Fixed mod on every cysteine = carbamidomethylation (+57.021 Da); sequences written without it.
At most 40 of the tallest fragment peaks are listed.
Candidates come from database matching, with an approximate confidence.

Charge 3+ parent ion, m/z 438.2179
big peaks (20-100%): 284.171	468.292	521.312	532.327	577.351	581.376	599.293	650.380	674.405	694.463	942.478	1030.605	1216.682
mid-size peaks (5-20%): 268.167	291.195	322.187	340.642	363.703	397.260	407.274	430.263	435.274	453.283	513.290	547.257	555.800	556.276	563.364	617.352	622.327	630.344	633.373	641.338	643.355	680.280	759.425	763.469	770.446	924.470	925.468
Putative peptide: GSPM[Oxidation]AYGTLFPR (0.60)
Annotated peaks: 532.327: y4+, 633.373: y5+, 680.280: b7+

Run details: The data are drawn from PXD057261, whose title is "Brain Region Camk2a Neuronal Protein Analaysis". The biological source of the sample is Mus musculus. The sample: extract: BONCAT-labelled protein enrichment (DBCO beads). Protein cleavage by trypsin. Measurements were performed with timsTOF Pro as the instrument.